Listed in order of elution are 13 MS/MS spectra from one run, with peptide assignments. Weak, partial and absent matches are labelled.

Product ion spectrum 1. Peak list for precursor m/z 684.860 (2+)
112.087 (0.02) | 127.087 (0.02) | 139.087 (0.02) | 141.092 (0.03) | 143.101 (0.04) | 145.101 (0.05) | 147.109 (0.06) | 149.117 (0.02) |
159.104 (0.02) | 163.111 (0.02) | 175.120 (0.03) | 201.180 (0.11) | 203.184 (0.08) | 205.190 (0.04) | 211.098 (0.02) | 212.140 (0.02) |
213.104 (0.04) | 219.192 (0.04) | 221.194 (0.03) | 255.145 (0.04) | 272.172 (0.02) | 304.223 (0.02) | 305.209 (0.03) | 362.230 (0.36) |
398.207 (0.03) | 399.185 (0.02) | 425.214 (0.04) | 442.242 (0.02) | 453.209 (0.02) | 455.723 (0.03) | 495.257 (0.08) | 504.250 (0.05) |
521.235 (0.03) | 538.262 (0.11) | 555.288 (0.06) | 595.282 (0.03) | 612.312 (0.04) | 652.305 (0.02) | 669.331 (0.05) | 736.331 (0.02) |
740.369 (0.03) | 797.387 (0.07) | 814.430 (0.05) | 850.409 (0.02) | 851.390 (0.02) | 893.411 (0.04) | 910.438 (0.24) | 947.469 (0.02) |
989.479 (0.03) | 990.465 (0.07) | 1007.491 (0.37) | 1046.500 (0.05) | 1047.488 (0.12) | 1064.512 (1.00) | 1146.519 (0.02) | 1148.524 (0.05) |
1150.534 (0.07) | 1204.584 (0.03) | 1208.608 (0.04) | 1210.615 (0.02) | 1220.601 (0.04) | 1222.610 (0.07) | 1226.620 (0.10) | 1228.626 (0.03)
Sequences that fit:
  [iTRAQ8plex]-GPP[Oxidation]GAGGP[Oxidation]P[Oxidation]GPR	likely, 75%
Annotation: {"112.087": "Imm-R-NH3", "175.120": "y1+", "255.145": "y2-NH3+", "272.172": "y2+", "362.230": "b1+", "425.214": "y4-NH3+", "442.242": "y4+", "453.209": "int PP[Oxidation]GAGG", "455.723": "y10++", "504.250": "y11++", "538.262": "y5-NH3+", "555.288": "y5+", "595.282": "y6-NH3+", "612.312": "y6+", "652.305": "y7-NH3+", "669.331": "y7+", "740.369": "y8+", "797.387": "y9+", "814.430": "b7+", "893.411": "y10-NH3+", "910.438": "y10+", "990.465": "y11-NH3+", "1007.491": "y11+"}

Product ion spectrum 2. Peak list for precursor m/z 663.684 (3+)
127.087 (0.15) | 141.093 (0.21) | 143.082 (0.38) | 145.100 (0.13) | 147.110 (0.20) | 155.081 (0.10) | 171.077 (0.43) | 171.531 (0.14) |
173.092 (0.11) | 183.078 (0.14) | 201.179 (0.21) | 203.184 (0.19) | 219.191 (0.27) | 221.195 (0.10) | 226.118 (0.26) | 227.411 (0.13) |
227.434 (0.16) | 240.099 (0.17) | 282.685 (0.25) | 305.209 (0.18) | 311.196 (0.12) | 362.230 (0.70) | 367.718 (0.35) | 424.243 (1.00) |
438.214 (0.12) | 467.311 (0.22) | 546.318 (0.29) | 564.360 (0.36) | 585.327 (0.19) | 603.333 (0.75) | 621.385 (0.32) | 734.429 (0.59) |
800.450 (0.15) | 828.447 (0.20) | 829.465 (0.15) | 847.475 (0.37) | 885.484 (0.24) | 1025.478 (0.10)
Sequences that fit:
  [iTRAQ8plex]-GPSGPQGP[Oxidation]SGP[Oxidation]P[Oxidation]GP[Oxidation]K[iTRAQ8plex]	likely, 70%
Annotation: {"127.087": "int GP-CO", "143.082": "int GP[Oxidation]-CO", "155.081": "int GP", "171.077": "int GP[Oxidation]", "226.118": "int PQ", "282.685": "y2++", "305.209": "cleaved tag", "311.196": "y3++", "362.230": "b1+", "367.718": "y4++", "424.243": "y5++", "546.318": "b3+", "564.360": "y2+", "585.327": "b4-H2O+", "603.333": "b4+", "621.385": "y3+", "734.429": "y4+", "800.450": "a6+", "828.447": "b6+", "847.475": "y5+", "885.484": "b7+"}

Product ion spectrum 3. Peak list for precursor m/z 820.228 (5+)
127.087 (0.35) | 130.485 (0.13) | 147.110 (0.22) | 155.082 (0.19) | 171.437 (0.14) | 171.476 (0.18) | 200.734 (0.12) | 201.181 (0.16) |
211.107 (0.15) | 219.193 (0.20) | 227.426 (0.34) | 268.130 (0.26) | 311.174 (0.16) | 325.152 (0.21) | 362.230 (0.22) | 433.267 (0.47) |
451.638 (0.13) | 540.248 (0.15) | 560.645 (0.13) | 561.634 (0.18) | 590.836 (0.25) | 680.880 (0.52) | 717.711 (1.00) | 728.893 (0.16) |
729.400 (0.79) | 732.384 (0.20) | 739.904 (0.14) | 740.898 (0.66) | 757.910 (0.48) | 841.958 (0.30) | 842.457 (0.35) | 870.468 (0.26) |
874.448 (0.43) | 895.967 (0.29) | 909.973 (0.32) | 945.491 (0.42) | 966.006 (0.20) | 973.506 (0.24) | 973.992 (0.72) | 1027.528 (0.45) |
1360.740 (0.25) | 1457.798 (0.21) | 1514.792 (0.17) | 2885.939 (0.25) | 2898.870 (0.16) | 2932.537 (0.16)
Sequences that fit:
  [iTRAQ8plex]-GAP[Oxidation]GEK[iTRAQ8plex]GEGGP[Oxidation]P[Oxidation]GAAGPP[Oxidation]GGSGPAGPP[Oxidation]GP[Oxidation]QGVK[iTRAQ8plex]GER	long shot, 35%
Annotation: {"127.087": "int GP-CO", "155.082": "int GP", "211.107": "int PP[Oxidation]", "268.130": "int GPP[Oxidation]", "362.230": "b1+", "433.267": "b2+", "561.634": "y14+++", "680.880": "y10++", "717.711": "y20+++", "729.400": "y11++", "732.384": "b5+", "757.910": "y12++", "841.958": "y14++", "842.457": "y14++ M+1", "870.468": "y15++", "874.448": "b13++", "909.973": "b14++", "945.491": "b15++", "973.992": "b16++", "1027.528": "y19++", "1360.740": "y10+", "1457.798": "y11+"}

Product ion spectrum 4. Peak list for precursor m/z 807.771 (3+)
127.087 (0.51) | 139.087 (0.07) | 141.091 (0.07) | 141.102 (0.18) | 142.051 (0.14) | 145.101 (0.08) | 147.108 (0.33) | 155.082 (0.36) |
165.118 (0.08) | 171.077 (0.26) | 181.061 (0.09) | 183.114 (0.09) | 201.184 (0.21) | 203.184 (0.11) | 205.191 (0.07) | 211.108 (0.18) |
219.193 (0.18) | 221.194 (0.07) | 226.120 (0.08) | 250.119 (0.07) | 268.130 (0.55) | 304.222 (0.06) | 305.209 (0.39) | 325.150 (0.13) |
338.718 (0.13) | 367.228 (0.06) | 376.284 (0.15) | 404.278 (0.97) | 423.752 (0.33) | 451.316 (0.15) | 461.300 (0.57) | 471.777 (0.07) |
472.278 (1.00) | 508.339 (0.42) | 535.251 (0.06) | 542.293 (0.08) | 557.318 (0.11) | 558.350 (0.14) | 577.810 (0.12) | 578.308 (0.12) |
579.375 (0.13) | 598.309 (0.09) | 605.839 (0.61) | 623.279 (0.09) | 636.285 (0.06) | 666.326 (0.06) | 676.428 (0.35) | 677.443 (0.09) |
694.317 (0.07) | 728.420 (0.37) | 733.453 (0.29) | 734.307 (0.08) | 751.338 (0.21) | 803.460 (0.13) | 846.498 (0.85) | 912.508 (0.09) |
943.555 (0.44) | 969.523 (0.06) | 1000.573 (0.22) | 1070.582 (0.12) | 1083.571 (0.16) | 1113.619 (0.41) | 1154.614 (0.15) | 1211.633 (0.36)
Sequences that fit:
  [iTRAQ8plex]-VGPP[Oxidation]GPSGNAGPP[Oxidation]GPP[Oxidation]GPAGK[iTRAQ8plex]	likely, 70%
Annotation: {"127.087": "int GP-CO", "155.082": "int GP", "171.077": "int P[Oxidation]G", "183.114": "int PP[Oxidation]-CO", "211.108": "int PP[Oxidation]", "226.120": "int AGP", "268.130": "int GPP[Oxidation]", "305.209": "cleaved tag", "325.150": "int GPP[Oxidation]G", "338.718": "y4++", "367.228": "y5++", "376.284": "a1+", "404.278": "b1+", "423.752": "y6++", "451.316": "y1+", "461.300": "b2+", "472.278": "y7++", "508.339": "y2+", "535.251": "int PP[Oxidation]GPP[Oxidation]G", "557.318": "y9++", "558.350": "b3+", "579.375": "y3+", "605.839": "y10++", "676.428": "y4+", "728.420": "b5+", "733.453": "y5+", "846.498": "y6+", "912.508": "b7+", "943.555": "y7+", "969.523": "b8+", "1000.573": "y8+", "1083.571": "b9+", "1113.619": "y9+", "1154.614": "b10+", "1211.633": "b11+"}

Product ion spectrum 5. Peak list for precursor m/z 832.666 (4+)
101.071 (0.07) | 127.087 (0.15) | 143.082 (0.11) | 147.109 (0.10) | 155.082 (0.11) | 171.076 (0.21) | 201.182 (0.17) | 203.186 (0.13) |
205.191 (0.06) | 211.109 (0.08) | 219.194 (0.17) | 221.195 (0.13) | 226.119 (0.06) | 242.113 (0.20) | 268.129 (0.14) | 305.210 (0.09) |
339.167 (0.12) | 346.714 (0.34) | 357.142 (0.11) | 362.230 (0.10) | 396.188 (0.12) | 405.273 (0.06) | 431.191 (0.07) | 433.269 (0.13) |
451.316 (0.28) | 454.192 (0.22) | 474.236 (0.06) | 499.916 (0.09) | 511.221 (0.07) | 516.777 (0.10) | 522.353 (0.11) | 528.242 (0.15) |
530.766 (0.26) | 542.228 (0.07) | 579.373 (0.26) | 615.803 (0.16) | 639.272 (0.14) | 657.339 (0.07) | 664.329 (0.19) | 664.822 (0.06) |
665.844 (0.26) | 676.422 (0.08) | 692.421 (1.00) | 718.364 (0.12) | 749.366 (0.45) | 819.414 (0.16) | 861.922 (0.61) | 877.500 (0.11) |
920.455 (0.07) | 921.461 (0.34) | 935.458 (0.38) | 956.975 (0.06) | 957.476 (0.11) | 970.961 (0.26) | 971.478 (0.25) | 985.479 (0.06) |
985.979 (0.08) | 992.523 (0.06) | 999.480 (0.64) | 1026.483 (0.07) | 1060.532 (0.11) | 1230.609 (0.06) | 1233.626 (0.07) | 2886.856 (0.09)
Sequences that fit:
  [iTRAQ8plex]-GAP[Oxidation]GDRGEP[Oxidation]GPP[Oxidation]GPAGFAGPP[Oxidation]GADGQP[Oxidation]GAK[iTRAQ8plex]	likely, 70%
Annotation: {"101.071": "Imm-Q", "127.087": "int GP-CO", "143.082": "int P[Oxidation]G-CO", "155.082": "int GP", "171.076": "int P[Oxidation]G", "211.109": "int PP[Oxidation]", "226.119": "int GPA", "242.113": "int QP[Oxidation]", "268.129": "int P[Oxidation]GP", "305.210": "cleaved tag", "339.167": "int P[Oxidation]GPA", "346.714": "y4++", "362.230": "b1+", "396.188": "int P[Oxidation]GPAG", "405.273": "a2+", "433.269": "b2+", "451.316": "y1+", "454.192": "int PP[Oxidation]GAD", "522.353": "y2+", "530.766": "b8++", "579.373": "y3+", "615.803": "b10++", "657.339": "y11-NH3++", "664.329": "b11++", "665.844": "y11++", "692.421": "y4+", "718.364": "b5+", "749.366": "b13++", "861.922": "b16++", "877.500": "y6+", "935.458": "b17++", "970.961": "b18++", "992.523": "y7+", "999.480": "b19++", "1060.532": "b8+", "1230.609": "b10+", "1233.626": "y10+"}

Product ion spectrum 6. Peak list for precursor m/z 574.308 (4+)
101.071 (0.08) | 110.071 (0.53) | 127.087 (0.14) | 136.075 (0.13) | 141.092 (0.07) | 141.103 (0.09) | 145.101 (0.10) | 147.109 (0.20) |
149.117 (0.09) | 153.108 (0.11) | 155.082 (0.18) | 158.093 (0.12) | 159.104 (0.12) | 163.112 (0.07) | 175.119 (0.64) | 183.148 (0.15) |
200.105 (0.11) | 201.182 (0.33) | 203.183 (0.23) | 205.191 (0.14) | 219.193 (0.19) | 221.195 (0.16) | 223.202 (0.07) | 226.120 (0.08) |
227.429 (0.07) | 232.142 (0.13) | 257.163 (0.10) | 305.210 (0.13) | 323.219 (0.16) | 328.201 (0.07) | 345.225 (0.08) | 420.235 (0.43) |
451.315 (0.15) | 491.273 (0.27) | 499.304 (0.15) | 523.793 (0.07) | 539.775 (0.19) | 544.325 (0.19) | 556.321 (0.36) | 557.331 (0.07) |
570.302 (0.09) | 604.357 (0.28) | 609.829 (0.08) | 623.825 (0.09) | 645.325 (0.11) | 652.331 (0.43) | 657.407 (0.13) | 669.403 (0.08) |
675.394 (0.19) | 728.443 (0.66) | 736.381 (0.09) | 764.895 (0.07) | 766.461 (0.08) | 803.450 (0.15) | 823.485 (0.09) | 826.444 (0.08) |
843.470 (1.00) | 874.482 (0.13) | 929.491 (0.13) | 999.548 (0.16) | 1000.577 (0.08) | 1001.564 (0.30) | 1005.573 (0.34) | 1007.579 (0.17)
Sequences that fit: not identified

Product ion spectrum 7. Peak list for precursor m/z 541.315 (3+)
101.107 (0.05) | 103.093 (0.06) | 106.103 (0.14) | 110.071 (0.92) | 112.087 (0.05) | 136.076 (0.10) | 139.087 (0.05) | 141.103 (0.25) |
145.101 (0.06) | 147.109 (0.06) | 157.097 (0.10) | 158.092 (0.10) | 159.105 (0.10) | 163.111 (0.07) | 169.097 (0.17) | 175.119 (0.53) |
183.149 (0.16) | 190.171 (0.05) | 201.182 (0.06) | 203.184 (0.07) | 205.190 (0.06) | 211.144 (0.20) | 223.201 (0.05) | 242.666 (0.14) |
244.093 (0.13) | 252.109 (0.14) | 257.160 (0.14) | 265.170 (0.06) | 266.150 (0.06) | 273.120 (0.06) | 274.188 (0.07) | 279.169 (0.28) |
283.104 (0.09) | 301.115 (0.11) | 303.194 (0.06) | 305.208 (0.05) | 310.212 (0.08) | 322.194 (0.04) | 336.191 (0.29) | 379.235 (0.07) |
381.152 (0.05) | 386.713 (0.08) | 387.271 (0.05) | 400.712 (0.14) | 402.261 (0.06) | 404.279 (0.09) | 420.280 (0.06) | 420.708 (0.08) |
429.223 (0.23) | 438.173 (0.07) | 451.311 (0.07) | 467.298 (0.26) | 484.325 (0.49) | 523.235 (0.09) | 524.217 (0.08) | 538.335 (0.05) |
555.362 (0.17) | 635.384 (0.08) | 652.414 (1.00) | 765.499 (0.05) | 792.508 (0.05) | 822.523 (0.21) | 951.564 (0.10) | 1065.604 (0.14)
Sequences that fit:
  [iTRAQ8plex]-VH[Oxidation]NEGLPAPIVR	likely, 75%
Annotation: {"110.071": "Imm-H", "112.087": "Imm-R-NH3", "141.103": "int PA-CO", "158.092": "y1-NH3+", "169.097": "int PA", "175.119": "y1+", "183.149": "int LP-CO", "211.144": "int LP", "242.666": "y4++", "244.093": "int NE", "257.160": "y2-NH3+", "266.150": "int PAP", "274.188": "y2+", "279.169": "b2++", "283.104": "int NEG-H2O", "301.115": "int NEG", "310.212": "int PIV", "336.191": "b3++", "379.235": "int LPAP", "387.271": "y3+", "400.712": "b4++", "404.279": "b1+", "420.708": "b5-NH3++", "429.223": "b5++", "467.298": "y4-NH3+", "484.325": "y4+", "538.335": "y5-NH3+", "555.362": "y5+", "635.384": "y6-NH3+", "652.414": "y6+", "765.499": "y7+", "822.523": "y8+", "951.564": "y9+", "1065.604": "y10+"}

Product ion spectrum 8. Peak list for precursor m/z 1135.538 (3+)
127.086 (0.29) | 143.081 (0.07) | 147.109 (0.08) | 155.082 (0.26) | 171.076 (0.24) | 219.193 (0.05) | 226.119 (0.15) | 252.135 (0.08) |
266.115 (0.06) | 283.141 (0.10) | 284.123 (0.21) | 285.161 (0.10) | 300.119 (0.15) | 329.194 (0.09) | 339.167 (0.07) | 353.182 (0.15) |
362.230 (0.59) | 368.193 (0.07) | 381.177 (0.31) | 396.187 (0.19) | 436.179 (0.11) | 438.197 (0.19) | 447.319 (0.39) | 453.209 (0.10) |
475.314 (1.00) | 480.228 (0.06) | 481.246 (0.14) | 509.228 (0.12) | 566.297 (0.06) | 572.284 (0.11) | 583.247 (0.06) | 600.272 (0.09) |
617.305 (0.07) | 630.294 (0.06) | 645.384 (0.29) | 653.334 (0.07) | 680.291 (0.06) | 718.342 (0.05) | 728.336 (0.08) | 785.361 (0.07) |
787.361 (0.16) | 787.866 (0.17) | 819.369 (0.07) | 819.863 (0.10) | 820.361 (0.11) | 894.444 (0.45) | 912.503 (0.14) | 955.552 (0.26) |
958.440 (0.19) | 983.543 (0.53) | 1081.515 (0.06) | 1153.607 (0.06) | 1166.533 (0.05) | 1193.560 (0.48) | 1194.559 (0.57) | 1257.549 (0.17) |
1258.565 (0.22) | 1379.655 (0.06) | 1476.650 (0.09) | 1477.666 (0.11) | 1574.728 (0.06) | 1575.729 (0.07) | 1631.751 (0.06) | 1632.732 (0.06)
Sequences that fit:
  [iTRAQ8plex]-GLP[Oxidation]GPP[Oxidation]GAP[Oxidation]GPQGFQGPPGEP[Oxidation]GEP[Oxidation]GASGPM[Oxidation]GPR	long shot, 30%
  [iTRAQ8plex]-GLP[Oxidation]GPP[Oxidation]GAP[Oxidation]GPQGFQGPPGEP[Oxidation]GEP[Oxidation]GASGP[Oxidation]MGPR	long shot, 10%
Annotation, taking the likeliest candidate: {"252.135": "int GPP", "283.141": "int GPQ", "284.123": "int PGE", "300.119": "int GEP[Oxidation]", "329.194": "y3+", "339.167": "int PP[Oxidation]GA", "362.230": "b1+", "381.177": "int P[Oxidation]GPP[Oxidation]", "396.187": "int P[Oxidation]GPQ", "438.197": "int P[Oxidation]GPP[Oxidation]G", "447.319": "a2+", "453.209": "int P[Oxidation]GPQG", "475.314": "b2+", "566.297": "y6-CH4SO+", "600.272": "int P[Oxidation]GPQGF", "630.294": "y6+", "645.384": "b4+", "653.334": "y7-CH4SO+", "787.361": "y17-CH4SO++", "787.866": "y17-CH4SO++ M+1", "819.369": "y17++", "894.444": "y10-CH4SO+", "912.503": "b7+", "955.552": "a8+", "958.440": "y10+", "983.543": "b8+", "1153.607": "b10+", "1257.549": "y13+"}

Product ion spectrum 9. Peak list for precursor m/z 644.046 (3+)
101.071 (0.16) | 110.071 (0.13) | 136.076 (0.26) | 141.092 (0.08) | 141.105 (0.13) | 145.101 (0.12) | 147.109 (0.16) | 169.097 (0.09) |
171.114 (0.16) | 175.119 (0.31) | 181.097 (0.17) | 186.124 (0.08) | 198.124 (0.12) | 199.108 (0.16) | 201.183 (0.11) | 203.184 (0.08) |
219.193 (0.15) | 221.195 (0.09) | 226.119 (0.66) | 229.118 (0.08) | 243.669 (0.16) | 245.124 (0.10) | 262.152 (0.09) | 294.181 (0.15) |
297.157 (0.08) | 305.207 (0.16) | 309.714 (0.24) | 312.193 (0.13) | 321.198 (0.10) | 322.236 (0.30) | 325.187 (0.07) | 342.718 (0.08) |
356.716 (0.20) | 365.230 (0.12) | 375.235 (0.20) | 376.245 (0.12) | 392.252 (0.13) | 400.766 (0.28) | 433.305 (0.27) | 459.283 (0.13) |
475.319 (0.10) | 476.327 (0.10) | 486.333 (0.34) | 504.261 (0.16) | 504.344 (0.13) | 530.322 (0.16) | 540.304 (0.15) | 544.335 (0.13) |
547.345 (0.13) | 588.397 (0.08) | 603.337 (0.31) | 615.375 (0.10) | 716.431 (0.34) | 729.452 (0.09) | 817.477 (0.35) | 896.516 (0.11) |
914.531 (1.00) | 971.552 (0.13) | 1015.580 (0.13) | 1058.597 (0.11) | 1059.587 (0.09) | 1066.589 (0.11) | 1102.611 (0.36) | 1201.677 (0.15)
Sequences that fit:
  [iTRAQ8plex]-KAPQVSTPTLVEISR	very likely, 90%
  K[iTRAQ8plex]APQVSTPTLVEISR	long shot, 10%
Annotation, taking the likeliest candidate: {"101.071": "Imm-Q", "169.097": "int AP", "171.114": "int TP-CO", "175.119": "y1+", "181.097": "int TP-H2O", "198.124": "int PQ-CO", "199.108": "int TP", "226.119": "int PQ", "229.118": "int VE", "243.669": "b2-H2O++", "245.124": "y2-NH3+", "262.152": "y2+", "294.181": "int PTL-H2O", "297.157": "int APQ", "312.193": "int PTL", "325.187": "int PQV", "356.716": "b4-NH3++", "365.230": "b4++", "375.235": "y3+", "433.305": "b1+", "486.333": "b2-H2O+", "504.344": "b2+", "540.304": "int PTLVE", "716.431": "y6+", "729.452": "b4+", "817.477": "y7+", "896.516": "y8-H2O+", "914.531": "y8+", "1015.580": "y9+", "1102.611": "y10+", "1201.677": "y11+"}

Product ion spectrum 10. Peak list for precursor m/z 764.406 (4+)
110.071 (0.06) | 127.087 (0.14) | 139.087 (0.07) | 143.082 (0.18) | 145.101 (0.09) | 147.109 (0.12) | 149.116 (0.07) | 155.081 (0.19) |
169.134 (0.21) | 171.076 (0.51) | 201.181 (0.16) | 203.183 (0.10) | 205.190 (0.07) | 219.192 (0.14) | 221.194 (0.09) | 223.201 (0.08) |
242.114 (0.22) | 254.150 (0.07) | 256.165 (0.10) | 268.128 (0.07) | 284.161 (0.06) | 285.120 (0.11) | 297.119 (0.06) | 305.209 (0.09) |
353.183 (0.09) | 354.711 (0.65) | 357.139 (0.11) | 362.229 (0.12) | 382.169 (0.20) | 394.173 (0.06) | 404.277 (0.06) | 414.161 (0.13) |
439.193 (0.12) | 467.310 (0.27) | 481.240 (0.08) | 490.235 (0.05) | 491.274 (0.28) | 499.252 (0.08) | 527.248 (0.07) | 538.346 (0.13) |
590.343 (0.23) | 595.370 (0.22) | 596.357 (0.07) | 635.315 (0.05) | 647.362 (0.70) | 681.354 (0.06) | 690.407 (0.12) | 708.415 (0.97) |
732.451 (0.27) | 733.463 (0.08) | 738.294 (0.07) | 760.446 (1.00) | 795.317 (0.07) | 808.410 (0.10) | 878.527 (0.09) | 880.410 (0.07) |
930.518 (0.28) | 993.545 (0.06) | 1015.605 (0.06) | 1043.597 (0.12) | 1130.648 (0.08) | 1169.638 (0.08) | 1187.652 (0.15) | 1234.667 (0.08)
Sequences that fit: no reliable match

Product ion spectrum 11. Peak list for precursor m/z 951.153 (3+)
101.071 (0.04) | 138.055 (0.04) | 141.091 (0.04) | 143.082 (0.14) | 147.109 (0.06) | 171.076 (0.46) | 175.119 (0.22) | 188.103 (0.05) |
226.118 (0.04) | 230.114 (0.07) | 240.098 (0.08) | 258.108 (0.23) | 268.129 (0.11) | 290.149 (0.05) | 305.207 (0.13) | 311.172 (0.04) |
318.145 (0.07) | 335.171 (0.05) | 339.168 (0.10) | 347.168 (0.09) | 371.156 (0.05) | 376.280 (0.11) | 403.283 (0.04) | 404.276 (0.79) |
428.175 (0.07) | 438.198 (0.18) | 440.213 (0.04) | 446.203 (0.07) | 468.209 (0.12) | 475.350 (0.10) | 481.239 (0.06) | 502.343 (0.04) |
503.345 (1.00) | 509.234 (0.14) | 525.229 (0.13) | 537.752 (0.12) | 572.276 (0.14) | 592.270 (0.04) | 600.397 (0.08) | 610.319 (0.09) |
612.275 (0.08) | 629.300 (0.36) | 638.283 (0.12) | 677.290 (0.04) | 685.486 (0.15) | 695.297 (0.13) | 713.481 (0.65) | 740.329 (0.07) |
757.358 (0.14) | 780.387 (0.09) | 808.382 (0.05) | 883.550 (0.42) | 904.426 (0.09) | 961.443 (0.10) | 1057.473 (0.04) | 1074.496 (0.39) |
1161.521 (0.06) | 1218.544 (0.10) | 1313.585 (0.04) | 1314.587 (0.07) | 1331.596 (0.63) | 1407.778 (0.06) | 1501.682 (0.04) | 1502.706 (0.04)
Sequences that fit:
  [iTRAQ8plex]-VVPLP[Oxidation]GPP[Oxidation]GAEGLP[Oxidation]GSP[Oxidation]GFQGPQGDR	likely, 70%
Annotation: {"101.071": "Imm-Q", "143.082": "int P[Oxidation]G-CO", "171.076": "int P[Oxidation]G", "175.119": "y1+", "226.118": "int PQ", "240.098": "int GAE-H2O", "258.108": "int GAE", "268.129": "int P[Oxidation]GP", "290.149": "y2+", "318.145": "int P[Oxidation]GF", "339.168": "int PP[Oxidation]GA", "347.168": "y3+", "371.156": "int P[Oxidation]GAE", "376.280": "a1+", "404.276": "b1+", "428.175": "int P[Oxidation]GAEG", "438.198": "int P[Oxidation]GPP[Oxidation]G", "446.203": "int P[Oxidation]GFQ", "468.209": "int PP[Oxidation]GAE", "475.350": "a2+", "503.345": "b2+", "509.234": "int P[Oxidation]GPP[Oxidation]GA", "525.229": "int PP[Oxidation]GAEG", "537.752": "y10++", "572.276": "y5+", "600.397": "b3+", "612.275": "y6-NH3+", "629.300": "y6+", "685.486": "a4+", "713.481": "b4+", "740.329": "y7-NH3+", "757.358": "y7+", "883.550": "b6+", "904.426": "y8+", "961.443": "y9+", "1057.473": "y10-NH3+", "1074.496": "y10+", "1161.521": "y11+", "1218.544": "y12+", "1313.585": "y13-H2O+", "1314.587": "y13-NH3+", "1331.596": "y13+", "1407.778": "b12+", "1501.682": "y15+"}

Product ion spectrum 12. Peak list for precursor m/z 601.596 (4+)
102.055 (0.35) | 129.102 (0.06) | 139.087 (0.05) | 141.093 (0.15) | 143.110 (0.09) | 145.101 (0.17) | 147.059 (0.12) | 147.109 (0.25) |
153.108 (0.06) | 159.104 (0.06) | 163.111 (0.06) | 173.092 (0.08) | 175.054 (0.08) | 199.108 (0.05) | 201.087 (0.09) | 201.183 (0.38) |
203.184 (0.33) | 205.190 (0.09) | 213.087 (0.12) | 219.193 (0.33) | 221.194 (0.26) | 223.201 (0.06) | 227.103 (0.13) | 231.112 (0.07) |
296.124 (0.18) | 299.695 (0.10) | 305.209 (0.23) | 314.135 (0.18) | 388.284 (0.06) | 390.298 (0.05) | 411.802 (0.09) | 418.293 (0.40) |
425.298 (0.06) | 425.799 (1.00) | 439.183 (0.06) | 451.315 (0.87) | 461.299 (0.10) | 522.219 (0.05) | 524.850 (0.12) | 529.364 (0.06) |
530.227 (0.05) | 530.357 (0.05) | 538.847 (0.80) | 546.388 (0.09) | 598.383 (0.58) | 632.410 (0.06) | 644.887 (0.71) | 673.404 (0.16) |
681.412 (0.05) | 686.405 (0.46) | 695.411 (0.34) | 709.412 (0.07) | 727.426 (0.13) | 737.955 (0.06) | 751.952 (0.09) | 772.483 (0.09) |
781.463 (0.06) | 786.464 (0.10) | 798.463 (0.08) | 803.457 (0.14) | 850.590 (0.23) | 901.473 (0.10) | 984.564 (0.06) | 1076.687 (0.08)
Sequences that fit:
  [iTRAQ8plex]-LK[iTRAQ8plex]PEPDTLCAEFK[iTRAQ8plex]	near certain, 99%
Annotation: {"102.055": "Imm-E", "147.059": "int CA-CO", "173.092": "int AE-CO", "175.054": "int CA", "199.108": "int PE-CO", "201.087": "int AE", "213.087": "int PD", "227.103": "int PE", "296.124": "int PDT-H2O", "299.695": "y2++", "305.209": "cleaved tag", "314.135": "int PDT", "390.298": "a1+", "418.293": "b1+", "425.799": "b2++", "439.183": "int PEPD", "451.315": "y1+", "530.227": "int PDTLC", "530.357": "int K[iTRAQ8plex]P", "538.847": "b4++", "598.383": "y2+", "644.887": "b6++", "686.405": "b7-H2O++", "695.411": "b7++", "709.412": "y3-H2O+", "727.426": "y3+", "751.952": "b8++", "798.463": "y4+", "803.457": "b9++", "850.590": "b2+", "901.473": "y5+", "1076.687": "b4+"}

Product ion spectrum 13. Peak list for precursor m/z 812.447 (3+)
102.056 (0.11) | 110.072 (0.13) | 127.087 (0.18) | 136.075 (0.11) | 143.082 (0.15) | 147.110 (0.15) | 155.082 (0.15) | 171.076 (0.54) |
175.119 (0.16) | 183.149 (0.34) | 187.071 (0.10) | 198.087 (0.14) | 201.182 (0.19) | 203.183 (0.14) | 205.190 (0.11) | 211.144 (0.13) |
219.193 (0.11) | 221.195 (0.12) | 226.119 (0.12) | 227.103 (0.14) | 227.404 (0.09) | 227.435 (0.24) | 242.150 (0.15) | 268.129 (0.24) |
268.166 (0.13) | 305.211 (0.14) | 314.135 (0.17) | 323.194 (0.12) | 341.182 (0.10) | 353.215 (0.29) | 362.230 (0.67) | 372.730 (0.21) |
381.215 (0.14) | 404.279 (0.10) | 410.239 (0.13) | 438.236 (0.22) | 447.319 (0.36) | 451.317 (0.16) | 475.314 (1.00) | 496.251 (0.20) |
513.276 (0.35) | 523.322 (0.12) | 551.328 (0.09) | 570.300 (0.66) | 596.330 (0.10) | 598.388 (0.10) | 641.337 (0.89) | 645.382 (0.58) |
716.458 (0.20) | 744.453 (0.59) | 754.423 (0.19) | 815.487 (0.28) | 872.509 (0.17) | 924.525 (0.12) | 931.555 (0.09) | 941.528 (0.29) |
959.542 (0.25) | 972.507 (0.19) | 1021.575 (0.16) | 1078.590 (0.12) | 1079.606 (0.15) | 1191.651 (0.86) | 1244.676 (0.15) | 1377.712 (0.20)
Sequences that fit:
  [iTRAQ8plex]-GLP[Oxidation]GVAGSVGEP[Oxidation]GPLGIAGPP[Oxidation]GAR	likely, 70%
Annotation: {"102.056": "Imm-E", "127.087": "int GP-CO", "143.082": "int P[Oxidation]G-CO", "155.082": "int GP", "171.076": "int P[Oxidation]G", "175.119": "y1+", "183.149": "int PL-CO", "187.071": "int GE", "211.144": "int PL", "226.119": "int AGP", "242.150": "int GIA", "268.129": "int P[Oxidation]GP", "268.166": "int GPL", "305.211": "cleaved tag", "341.182": "int P[Oxidation]GVA", "362.230": "b1+", "381.215": "int P[Oxidation]GPL", "438.236": "int P[Oxidation]GPLG", "447.319": "a2+", "475.314": "b2+", "496.251": "y5-NH3+", "513.276": "y5+", "570.300": "y6+", "596.330": "y13++", "641.337": "y7+", "645.382": "b4+", "716.458": "a5+", "744.453": "b5+", "754.423": "y8+", "815.487": "b6+", "872.509": "b7+", "924.525": "y10+", "941.528": "b8-H2O+", "959.542": "b8+", "972.507": "y22-NH3++", "1021.575": "y11+", "1078.590": "y12+", "1191.651": "y13+", "1244.676": "b11+", "1377.712": "y15+"}

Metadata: Sample: Capra hircus. Recorded for this sample: strain: Anhui white goat; material: ovary; itraq mix: prepubertal and pubertal ovaries. Digestion was done with trypsin. Instrument used: Q Exactive HF.